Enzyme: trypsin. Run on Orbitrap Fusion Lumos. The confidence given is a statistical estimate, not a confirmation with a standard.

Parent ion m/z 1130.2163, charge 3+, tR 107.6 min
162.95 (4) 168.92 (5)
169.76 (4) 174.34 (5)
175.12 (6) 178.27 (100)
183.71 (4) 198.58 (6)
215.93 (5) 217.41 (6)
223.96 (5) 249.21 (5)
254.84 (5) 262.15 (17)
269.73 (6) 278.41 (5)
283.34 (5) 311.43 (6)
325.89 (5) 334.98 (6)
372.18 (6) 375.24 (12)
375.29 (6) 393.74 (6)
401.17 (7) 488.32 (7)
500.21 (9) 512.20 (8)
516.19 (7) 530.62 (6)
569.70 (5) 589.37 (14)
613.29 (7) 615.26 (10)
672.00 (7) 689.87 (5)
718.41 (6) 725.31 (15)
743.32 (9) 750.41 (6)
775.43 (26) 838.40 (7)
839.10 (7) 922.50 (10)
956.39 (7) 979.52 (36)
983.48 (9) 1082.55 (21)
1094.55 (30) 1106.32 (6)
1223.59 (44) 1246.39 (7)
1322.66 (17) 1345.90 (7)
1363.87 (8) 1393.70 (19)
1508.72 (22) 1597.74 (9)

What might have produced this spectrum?
NAQGEIEIQVGDEVDVALDAVEDGFGETLLSR (confidence 0.99)

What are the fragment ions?
175.12,y1
262.15,y2
372.18,int. EIE
375.24,y3
401.17,int. VGDE
488.32,y4
500.21,b5
589.37,y5
613.29,b6
718.41,y6
725.31,b7-NH3
775.43,y7
838.40,b8-NH3
922.50,y8
979.52,y9
983.48,b9
1082.55,b10
1094.55,y10
1223.59,y11
1322.66,y12
1393.70,y13
1508.72,y14
1597.74,b15

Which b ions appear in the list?
b5, b6, b9, b10 and b15.

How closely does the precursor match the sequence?
With a calculated m/z of 1130.2179, the error comes to -1.4 ppm.

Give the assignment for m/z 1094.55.
The ion y10 gives the peak at m/z 1094.55; it corresponds to the last 10 residues (DGFGETLLSR), charge 1+.

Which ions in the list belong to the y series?
y1, y2, y3, y4, y5, y6, y7, y8, y9, y10, y11, y12, y13 and y14.